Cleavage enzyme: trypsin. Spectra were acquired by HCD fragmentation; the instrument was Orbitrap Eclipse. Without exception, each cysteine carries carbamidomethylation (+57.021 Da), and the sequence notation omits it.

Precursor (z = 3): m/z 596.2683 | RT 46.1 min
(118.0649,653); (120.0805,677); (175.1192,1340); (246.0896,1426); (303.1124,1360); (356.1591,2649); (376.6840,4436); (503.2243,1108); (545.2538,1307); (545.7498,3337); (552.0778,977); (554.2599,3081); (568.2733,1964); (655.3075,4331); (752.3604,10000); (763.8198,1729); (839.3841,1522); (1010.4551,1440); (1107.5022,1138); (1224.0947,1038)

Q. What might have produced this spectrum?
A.
  MNGVMFPGNSPSYTER, probability 0.99

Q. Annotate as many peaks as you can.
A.
- Imm-F, 120.0805
- y1, 175.1192
- b2, 246.0896
- b3, 303.1124
- PGNS internal, 356.1591
- y6++, 376.6840
- y10-H2O++, 545.2538
- y10-NH3++, 545.7498
- y10++, 554.2599
- y4, 568.2733
- y5, 655.3075
- y6, 752.3604
- y7, 839.3841
- y9, 1010.4551
- y10, 1107.5022